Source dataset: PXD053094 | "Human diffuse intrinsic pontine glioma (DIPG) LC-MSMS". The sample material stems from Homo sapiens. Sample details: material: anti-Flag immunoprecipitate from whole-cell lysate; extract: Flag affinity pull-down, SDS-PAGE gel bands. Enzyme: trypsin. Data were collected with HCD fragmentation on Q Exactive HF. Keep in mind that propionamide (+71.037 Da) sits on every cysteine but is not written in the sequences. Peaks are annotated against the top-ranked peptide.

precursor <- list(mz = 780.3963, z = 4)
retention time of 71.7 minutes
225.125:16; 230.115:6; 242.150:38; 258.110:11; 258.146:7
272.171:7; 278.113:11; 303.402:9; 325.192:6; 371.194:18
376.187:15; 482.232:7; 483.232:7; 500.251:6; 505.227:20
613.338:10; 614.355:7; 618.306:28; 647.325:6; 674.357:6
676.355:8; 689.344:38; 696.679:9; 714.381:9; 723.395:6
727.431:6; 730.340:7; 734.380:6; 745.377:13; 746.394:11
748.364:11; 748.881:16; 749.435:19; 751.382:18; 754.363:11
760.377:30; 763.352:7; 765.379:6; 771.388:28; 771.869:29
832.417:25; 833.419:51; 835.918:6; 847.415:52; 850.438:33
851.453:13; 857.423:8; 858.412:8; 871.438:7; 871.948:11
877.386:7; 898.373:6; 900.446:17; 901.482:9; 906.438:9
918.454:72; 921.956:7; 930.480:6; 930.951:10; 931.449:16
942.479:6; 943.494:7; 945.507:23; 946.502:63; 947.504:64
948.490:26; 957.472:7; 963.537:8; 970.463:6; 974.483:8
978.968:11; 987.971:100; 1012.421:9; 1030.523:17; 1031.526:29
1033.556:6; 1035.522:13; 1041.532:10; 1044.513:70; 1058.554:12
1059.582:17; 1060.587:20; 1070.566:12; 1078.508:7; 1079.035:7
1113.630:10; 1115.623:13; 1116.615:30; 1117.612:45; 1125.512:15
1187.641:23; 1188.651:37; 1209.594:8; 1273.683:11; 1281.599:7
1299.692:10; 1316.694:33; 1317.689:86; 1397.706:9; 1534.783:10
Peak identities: y3 376.187, y4 505.227, y5 618.306, y6 689.344, y7 760.377, y8 847.415, y9 918.454, y10 1031.526, y20^2 1078.508, b2 242.150, b7 751.382, b8 850.438, b9 963.537, b17^2 930.951, b18^2 987.971, b19^2 1044.513, b19^3 696.679, b20^3 734.380, y9-H2O 900.446, b2-NH3 225.125, b8-H2O 832.417, b8-NH3 833.419, b9-H2O 945.507, b9-NH3 946.502, b16-H2O^2 857.423, b17-H2O^2 921.956, b18-H2O^2 978.968, b19-H2O^2 1035.522, ASA internal 230.115, b17^2 13C 931.449, b9-NH3 13C 947.504
Best candidate: LQGHTDVVISTACHPTENIIASAALENDK [99%]
Theoretical neutral mass: 3117.5401 Da
Precursor mass error: +5.1 ppm
Source protein: WD repeat-containing protein 5 (WDR5, P61964)
Species: Homo sapiens